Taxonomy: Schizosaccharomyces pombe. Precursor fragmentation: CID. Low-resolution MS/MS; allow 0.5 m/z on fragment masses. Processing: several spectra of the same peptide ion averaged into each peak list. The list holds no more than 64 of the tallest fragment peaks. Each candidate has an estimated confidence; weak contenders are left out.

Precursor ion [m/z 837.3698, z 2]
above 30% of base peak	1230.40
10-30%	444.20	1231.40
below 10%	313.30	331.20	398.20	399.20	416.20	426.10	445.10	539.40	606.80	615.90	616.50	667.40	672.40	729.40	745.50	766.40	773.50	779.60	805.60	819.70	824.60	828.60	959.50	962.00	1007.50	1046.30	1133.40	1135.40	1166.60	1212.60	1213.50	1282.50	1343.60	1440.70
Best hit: DTNIPSSEYQM(ox)GTSK, 0.99
Modifications: oxidation on M11
Elemental formula: C68H108N18O29S
Theoretical neutral mass: 1672.7250 Da
Matched intensity: 82%
Bonds covered: 5 of 14
Organism: Schizosaccharomyces pombe
Peak assignments:
| m/z | ion |
|---|---|
| 1230.40 | y11 |
| 1231.40 | y11 M+1 |
| 444.20 | b4 |
| 615.90 | y11++ |
| 416.20 | a4 |
| 331.20 | b3 |
| 1212.60 | y11-H2O |
| 672.40 | y12++ |
| 1046.30 | y9 |
| 313.30 | b3-H2O |
| 959.50 | y8 |
| 1007.50 | b9 |
| 445.10 | b4 M+1 |